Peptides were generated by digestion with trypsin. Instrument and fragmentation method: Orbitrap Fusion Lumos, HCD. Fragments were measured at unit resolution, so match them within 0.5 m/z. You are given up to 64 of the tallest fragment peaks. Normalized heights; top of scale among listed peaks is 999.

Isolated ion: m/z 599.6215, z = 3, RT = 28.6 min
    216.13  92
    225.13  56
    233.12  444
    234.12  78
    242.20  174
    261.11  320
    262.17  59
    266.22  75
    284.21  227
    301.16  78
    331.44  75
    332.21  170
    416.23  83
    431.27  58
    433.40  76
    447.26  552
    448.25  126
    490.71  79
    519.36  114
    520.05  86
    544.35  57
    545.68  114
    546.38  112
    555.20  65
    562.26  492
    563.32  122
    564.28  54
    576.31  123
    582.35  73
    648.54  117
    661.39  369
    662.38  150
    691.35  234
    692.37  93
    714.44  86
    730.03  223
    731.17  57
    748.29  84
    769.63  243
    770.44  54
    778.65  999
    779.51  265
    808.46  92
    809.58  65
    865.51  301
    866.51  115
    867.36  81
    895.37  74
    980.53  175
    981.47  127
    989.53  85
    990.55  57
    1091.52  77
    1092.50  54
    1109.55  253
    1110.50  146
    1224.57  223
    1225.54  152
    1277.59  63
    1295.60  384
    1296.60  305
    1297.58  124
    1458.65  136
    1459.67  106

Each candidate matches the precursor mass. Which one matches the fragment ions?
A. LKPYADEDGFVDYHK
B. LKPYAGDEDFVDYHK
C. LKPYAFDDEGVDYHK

Answer: A (LKPYADEDGFVDYHK). b and y ions that find a matching peak: 20 for A, 14 for B and 12 for C.

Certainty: near certain, 99%
Peak assignments: b2-NH3 (225.13); b2 (242.20); y2-H2O (266.22); y2 (284.21); y5++ (331.44); y7++ (433.40); y3 (447.26); y3 isotope (448.25); y8++ (490.71); y13+++ (519.36); y4-H2O (544.35); y9-H2O++ (546.38); y9++ (555.20); y4 (562.26); y4 isotope (563.32); y11++ (648.54); y5 (661.39); y5 isotope (662.38); y12++ (730.03); b13-H2O++ (748.29); y13-H2O++ (769.63); y13++ (778.65); y6 (808.46); y7 (865.51); y7 isotope (866.51); y8 (980.53); y8 isotope (981.47); b9 (989.53); b9 isotope (990.55); y9-H2O (1091.52); y9 (1109.55); y9 isotope (1110.50); y10 (1224.57); y10 isotope (1225.54); y11-H2O (1277.59); y11 (1295.60); y11 isotope (1296.60); y12 (1458.65); y12 isotope (1459.67)